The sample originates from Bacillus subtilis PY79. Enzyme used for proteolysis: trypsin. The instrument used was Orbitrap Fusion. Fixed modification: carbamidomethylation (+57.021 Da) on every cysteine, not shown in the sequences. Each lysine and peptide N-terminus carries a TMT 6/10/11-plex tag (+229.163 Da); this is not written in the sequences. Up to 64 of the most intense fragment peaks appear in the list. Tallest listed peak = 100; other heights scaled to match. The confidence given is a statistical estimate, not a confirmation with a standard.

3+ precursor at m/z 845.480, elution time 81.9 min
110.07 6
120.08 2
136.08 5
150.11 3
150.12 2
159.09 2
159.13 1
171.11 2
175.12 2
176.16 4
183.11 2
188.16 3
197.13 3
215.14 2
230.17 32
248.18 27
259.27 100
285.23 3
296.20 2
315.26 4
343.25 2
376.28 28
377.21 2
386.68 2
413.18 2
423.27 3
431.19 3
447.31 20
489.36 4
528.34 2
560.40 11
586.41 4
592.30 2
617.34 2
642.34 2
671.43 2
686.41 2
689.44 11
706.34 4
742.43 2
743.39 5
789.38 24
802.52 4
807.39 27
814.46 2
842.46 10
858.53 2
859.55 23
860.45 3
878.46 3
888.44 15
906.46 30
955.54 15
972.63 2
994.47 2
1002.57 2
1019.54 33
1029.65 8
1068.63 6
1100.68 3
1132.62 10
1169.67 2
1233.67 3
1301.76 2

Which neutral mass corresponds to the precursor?
2533.418 Da, obtained as 3 × (m/z − 1.00728).

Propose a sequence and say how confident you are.
  M[Oxidation]TNNTVLITGGSAGIGLELAK (almost certain, 99%)

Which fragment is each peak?
171.11 is GI internal, 197.13 is IT-H2O internal, 215.14 is IT internal, 230.17 is whole tag, 376.28 is y1, 377.21 is b1, 431.19 is TNNT internal, 447.31 is y2, 560.40 is y3, 592.30 is b3, 642.34 is b4-CH4SO, 671.43 is y4-H2O, 689.44 is y4, 706.34 is b4, 743.39 is b5-CH4SO, 789.38 is b5-H2O, 802.52 is y5, 807.39 is b5, 842.46 is b6-CH4SO, 859.55 is y6, 878.46 is a6, 888.44 is b6-H2O, 906.46 is b6, 955.54 is b7-CH4SO, 972.63 is y7, 1019.54 is b7, 1029.65 is y8, 1068.63 is b8-CH4SO, 1100.68 is y9, 1132.62 is b8, 1169.67 is b9-CH4SO, 1233.67 is b9, 1301.76 is y12

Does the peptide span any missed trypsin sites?
Missed sites: 0.